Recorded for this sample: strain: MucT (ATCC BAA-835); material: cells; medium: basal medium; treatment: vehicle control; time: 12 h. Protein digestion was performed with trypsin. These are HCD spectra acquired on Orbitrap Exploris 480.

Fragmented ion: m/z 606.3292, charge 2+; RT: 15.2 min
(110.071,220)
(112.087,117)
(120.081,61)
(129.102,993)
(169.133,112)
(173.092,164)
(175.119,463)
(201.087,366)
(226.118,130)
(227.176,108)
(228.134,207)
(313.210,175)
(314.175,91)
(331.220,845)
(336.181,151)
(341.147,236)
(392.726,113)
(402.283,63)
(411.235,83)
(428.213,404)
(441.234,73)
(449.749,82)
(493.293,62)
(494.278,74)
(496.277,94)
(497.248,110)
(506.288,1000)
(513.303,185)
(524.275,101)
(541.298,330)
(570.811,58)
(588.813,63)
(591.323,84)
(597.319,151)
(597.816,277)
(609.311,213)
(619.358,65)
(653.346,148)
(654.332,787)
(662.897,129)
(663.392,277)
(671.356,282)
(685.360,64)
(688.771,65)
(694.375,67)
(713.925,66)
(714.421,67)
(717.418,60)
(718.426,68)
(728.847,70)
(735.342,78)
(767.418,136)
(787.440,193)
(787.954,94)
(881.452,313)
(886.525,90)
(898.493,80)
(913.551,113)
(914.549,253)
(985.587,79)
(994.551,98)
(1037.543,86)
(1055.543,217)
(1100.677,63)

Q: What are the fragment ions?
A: 175.119 y1 +R, 331.220 y2 +R, 671.356 y5 +PQD, 336.181 y5²⁺, 392.726 y6²⁺ +L, 898.493 y7 +N, 449.749 y7²⁺, 506.288 y8²⁺ +L, 570.811 y9²⁺ +E, 201.087 b2 +AE, 314.175 b3 +L, 428.213 b4 +N, 541.298 b5 +L, 1037.543 b9, 313.210 y2-H2O, 653.346 y5-H2O, 654.332 y5-NH3, 767.418 y6-NH3, 441.234 y7-NH3²⁺, 994.551 y8-NH3, 524.275 b5-NH3, 173.092 a2, 513.303 a5, 597.319 parent-H2O²⁺, 597.816 parent-NH3²⁺, 226.118 int. PQ, 228.134 int. LN, 341.147 int. PQD, 497.248 int. PQDR, 112.087 immonium R-NH3

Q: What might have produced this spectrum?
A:
#1 AELNLPQDRR	0.99

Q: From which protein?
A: UDP-N-acetylglucosamine--N-acetylmuramyl-(pentapeptide) pyrophosphoryl-undecaprenol N-acetylglucosamine transferase (murG, B2UPW1), residues 188 to 197.

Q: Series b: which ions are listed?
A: b2, b3, b4, b5 and b9.

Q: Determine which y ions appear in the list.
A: y1, y2, y5, y6, y7, y8 and y9.

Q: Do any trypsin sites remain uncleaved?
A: 1, C-terminal to R9.